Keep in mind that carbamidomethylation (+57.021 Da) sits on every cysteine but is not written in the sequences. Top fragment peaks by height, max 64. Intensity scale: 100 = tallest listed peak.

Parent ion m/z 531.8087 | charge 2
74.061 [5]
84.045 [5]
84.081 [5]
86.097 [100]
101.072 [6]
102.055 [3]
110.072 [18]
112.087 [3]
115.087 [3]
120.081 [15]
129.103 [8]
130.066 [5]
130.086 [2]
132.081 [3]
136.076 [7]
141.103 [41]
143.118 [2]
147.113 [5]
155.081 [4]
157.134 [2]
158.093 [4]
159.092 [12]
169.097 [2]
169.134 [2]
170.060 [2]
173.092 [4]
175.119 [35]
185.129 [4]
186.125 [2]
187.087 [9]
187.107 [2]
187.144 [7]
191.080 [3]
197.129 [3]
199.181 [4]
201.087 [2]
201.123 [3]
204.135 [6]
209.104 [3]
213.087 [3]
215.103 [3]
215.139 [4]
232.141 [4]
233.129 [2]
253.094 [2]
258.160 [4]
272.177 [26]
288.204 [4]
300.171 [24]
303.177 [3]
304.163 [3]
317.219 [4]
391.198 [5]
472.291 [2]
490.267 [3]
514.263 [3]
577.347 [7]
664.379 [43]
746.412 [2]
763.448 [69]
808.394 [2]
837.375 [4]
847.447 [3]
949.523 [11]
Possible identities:
1) IWVSGFVVR: 99%
Elemental formula: C52H79N13O11
Precursor mass error: +0.6 ppm
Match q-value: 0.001
Protein match: Carbamoyl phosphate synthase small chain (carA3, A0ABY3ZBT9)
Order not fixed by the main ion series: G5-V8
Annotation: 86.097 immonium L/I, 112.087 immonium R-NH3, 120.081 immonium F, 158.093 y1-NH3+, 159.092 immonium W, 169.097 int VS-H2O, 175.119 y1+, 187.107 int VS, 272.177 a2+, 300.171 b2+, 391.198 int VSGF, 577.347 y5+, 664.379 y6+, 763.448 y7+, 949.523 y8+

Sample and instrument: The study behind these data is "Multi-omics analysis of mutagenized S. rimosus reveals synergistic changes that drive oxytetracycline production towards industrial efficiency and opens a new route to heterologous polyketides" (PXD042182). Species sampled: Streptomyces rimosus subsp. rimosus. Experimental condition: material: cells. Digestion was done with trypsin. MS instrument: Q Exactive HF. These are deconvoluted peaks, so an ion of higher charge, the precursor included, can appear at its 1+ m/z.